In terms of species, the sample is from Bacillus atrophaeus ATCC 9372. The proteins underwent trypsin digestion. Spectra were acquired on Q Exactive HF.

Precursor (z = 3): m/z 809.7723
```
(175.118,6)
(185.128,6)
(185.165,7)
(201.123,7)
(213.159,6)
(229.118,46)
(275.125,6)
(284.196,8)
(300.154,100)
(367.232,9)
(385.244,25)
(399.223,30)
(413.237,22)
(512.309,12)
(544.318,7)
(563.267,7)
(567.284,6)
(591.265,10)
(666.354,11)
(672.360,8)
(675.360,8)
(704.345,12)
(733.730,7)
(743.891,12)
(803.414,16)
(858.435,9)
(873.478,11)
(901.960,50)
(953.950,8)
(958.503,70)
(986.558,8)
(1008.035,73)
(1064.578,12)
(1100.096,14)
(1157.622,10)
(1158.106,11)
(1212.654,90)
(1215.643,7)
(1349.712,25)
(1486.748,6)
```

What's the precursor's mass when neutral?
Applying (m/z − 1.00728) × 3 yields 2426.295 Da.

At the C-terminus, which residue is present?
Arginine, R.

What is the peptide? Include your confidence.
IDAIVISTQHHPEISLEQIQR (confident, 99%)

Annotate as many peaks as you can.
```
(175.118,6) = y1
(185.128,6) = int AI
(185.165,7) = int IV-CO
(201.123,7) = a2
(213.159,6) = int IV
(229.118,46) = b2
(275.125,6) = int HH
(284.196,8) = int AIV
(300.154,100) = b3
(367.232,9) = unassigned
(385.244,25) = a4
(399.223,30) = int DAIV
(413.237,22) = b4
(512.309,12) = b5
(544.318,7) = y4
(563.267,7) = unassigned
(567.284,6) = unassigned
(591.265,10) = unassigned
(666.354,11) = y11-H2O++
(672.360,8) = unassigned
(675.360,8) = y11++
(704.345,12) = unassigned
(733.730,7) = y19+++
(743.891,12) = y12++
(803.414,16) = unassigned
(858.435,9) = y14++
(873.478,11) = y7
(901.960,50) = y15++
(953.950,8) = unassigned
(958.503,70) = y16++
(986.558,8) = y8
(1008.035,73) = y17++
(1064.578,12) = y18++
(1100.096,14) = y19++
(1157.622,10) = unassigned
(1158.106,11) = unassigned
(1212.654,90) = y10
(1215.643,7) = b11
(1349.712,25) = y11
(1486.748,6) = unassigned
```